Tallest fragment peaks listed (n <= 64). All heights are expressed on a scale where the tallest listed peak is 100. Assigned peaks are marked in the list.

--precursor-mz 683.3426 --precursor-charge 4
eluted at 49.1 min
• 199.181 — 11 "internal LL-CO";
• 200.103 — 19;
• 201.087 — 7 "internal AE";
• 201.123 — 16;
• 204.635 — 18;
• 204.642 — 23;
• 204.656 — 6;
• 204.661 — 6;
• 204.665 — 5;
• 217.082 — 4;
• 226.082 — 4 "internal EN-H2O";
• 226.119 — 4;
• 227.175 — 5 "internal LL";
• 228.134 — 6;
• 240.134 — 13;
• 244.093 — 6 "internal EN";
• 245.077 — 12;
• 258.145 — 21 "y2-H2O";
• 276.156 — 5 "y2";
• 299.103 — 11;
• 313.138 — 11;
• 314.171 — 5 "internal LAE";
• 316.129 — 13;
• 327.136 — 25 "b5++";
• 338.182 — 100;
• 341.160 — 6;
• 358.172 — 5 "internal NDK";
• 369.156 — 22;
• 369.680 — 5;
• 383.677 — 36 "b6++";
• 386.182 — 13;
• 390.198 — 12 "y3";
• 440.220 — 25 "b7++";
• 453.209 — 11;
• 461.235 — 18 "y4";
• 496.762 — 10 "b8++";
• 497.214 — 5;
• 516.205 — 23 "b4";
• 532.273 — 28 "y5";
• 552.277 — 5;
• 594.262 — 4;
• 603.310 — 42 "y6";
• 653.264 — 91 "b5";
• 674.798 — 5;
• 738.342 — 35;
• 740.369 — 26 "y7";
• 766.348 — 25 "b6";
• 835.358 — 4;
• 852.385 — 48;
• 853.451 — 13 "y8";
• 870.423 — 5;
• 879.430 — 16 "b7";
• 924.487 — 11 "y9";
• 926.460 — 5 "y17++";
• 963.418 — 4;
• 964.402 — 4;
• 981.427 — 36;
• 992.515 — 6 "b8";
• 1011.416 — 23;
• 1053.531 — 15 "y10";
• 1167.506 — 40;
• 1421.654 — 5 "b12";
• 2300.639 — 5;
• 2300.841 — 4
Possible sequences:
1. ERDDHLLLAENDKQEALHAAANEK (0.99)
Calculated monoisotopic mass: 2729.3369 Da
Error: +1.6 ppm

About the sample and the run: Proteins were digested with trypsin. The peptides were measured on Q Exactive.